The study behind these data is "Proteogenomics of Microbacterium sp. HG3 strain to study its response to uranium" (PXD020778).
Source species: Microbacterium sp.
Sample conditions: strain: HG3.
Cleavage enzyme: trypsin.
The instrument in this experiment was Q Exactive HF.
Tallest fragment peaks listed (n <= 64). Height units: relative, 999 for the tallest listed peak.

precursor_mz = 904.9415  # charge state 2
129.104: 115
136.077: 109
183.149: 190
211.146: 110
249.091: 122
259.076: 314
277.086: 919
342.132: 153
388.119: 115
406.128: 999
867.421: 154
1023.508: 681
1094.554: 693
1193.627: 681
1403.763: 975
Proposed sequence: M(ox)EEPIVAGVATDFSQAK
Match probability: 90%
Modifications: oxidation on M1 | Calculated monoisotopic mass: 1807.8662 Da | Precursor mass error: +1.2 ppm | Explained intensity: 98% | Bond coverage: 6 of 16 | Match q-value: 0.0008 | Peptide ends: one end was not made by the enzyme | Order not shown by the fragments: M1-E2, P4-I5, G8-V9, A10-K17
What each peak is:
y1-H2O 129.104
int. PI-CO 183.149
int. PI 211.146
a2 249.091
b2-H2O 259.076
b2 277.086
b3-CH4SO 342.132
b3-H2O 388.119
b3 406.128
y8 867.421
y10 1023.508
y11 1094.554
y12 1193.627
y14 1403.763